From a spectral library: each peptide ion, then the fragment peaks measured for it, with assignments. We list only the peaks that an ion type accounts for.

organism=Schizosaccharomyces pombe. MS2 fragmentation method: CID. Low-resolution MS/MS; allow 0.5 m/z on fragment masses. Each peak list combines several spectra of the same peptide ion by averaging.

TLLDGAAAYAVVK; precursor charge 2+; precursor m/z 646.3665
187.10 ... 13 a2 | 215.10 ... 18 b2 | 246.20 ... 10 y2 | 416.30 ... 27 y4 |
443.40 ... 18 b4 | 539.30 ... 26 y11²⁺ | 543.30 ... 7 a6 | 553.30 ... 22 b6-H2O |
571.20 ... 22 b6 | 579.40 ... 52 y5 | 580.30 ... 7 y5 M+1 | 637.30 ... 72 parent-H2O²⁺ |
685.30 ... 7 a8 | 713.30 ... 18 b8 | 721.50 ... 83 y7 | 722.50 ... 9 y7 M+1 |
792.50 ... 17 y8 | 832.60 ... 6 y9-NH3 | 849.50 ... 62 y9 | 850.60 ... 8 y9 M+1 |
858.50 ... 10 b9-H2O | 876.30 ... 22 b9 | 964.50 ... 79 y10 | 965.50 ... 13 y10 M+1 |
1046.60 ... 14 b11 | 1077.50 ... 100 y11 | 1078.50 ... 13 y11 M+1 | 1145.50 ... 14 b12
Chance of being right: 99%

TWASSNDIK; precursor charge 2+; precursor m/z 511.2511
260.20 ... 33 y2 or a2 | 288.20 ... 37 b2 | 489.40 ... 29 y4 | 502.00 ... 100 parent-H2O²⁺ |
663.20 ... 18 y6 | 664.30 ... 3 y6 M+1 | 734.40 ... 97 y7 | 735.40 ... 16 y7 M+1 |
744.30 ... 10 b7-H2O | 762.20 ... 24 b7 | 857.40 ... 5 b8-H2O | 875.50 ... 5 b8
Chance of being right: 99%

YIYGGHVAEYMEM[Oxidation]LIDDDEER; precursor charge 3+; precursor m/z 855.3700
433.30 ... 4 y3 | 548.10 ... 7 y4 | 663.20 ... 21 y5 | 760.20 ... 13 y6-H2O |
771.80 ... 11 b13-H2O²⁺ | 778.30 ... 100 y6 | 779.40 ... 26 y6 M+1 | 781.00 ... 42 b13²⁺ |
790.40 ... 5 b7 | 891.30 ... 51 y7 | 892.40 ... 13 y7 M+1 | 894.00 ... 34 b15²⁺ |
951.30 ... 18 b16²⁺ | 990.30 ... 12 b9 | 991.30 ... 5 b9 M+1 | 1004.50 ... 18 y8 |
1005.50 ... 6 y8 M+1 | 1009.00 ... 10 b17²⁺ | 1131.10 ... 14 b19²⁺ | 1144.30 ... 14 y19²⁺ |
1153.50 ... 11 b10 | 1154.50 ... 6 b10 M+1 | 1195.70 ... 12 b20²⁺ | 1280.40 ... 3 y10 |
1284.30 ... 10 b11 | 1285.50 ... 5 b11 M+1 | 1413.50 ... 4 b12
Chance of being right: 85%
Competing matches: YIYGGHVAEYM[Oxidation]EMLIDDDEER (10%)

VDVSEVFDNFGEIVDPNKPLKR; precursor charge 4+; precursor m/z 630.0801
215.10 ... 4 b2 | 314.20 ... 4 b3 | 401.20 ... 3 b4 | 427.10 ... 14 y7²⁺ |
512.30 ... 9 b5-H2O | 530.20 ... 9 b5 | 533.90 ... 19 y9²⁺ | 576.90 ... 14 b10²⁺ |
590.40 ... 13 y10²⁺ | 663.60 ... 53 y17³⁺ | 683.60 ... 51 y12²⁺ | 706.70 ... 22 y18³⁺ |
735.70 ... 94 y19³⁺ | 757.20 ... 14 y13²⁺ | 768.80 ... 100 y20³⁺ | 806.90 ... 17 y21³⁺ |
814.10 ... 17 y14²⁺ | 852.50 ... 5 y7 | 853.50 ... 3 y7 M+1 | 871.60 ... 27 y15²⁺ |
945.20 ... 22 y16²⁺ | 994.80 ... 21 y17²⁺
Chance of being right: 99%

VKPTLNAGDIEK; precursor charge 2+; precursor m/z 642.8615
228.20 ... 7 b2 | 389.40 ... 4 y3 | 529.40 ... 41 y10²⁺ | 593.30 ... 6 y11²⁺ |
633.90 ... 41 parent-H2O²⁺ | 746.40 ... 6 y7 | 859.50 ... 3 y8 | 896.40 ... 5 b9 |
897.40 ... 2 b9 M+1 | 960.60 ... 3 y9 | 1039.60 ... 12 y10-H2O | 1057.50 ... 100 y10 |
1058.50 ... 44 y10 M+1 | 1138.50 ... 4 b11 | 1139.50 ... 1 b11 M+1
Chance of being right: 99%

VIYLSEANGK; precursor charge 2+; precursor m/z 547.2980
185.10 ... 10 a2 | 213.10 ... 11 b2 | 376.30 ... 10 b3 | 389.30 ... 5 y4 |
441.40 ... 9 y8²⁺ | 489.20 ... 13 b4 | 518.30 ... 12 y5 | 605.30 ... 48 y6 |
606.30 ... 5 y6 M+1 | 705.40 ... 3 b6 | 718.40 ... 26 y7 | 719.50 ... 7 y7 M+1 |
776.30 ... 3 b7 | 863.40 ... 5 y8-H2O | 873.40 ... 2 b8-NH3 | 881.30 ... 100 y8 |
882.40 ... 23 y8 M+1
Chance of being right: 99%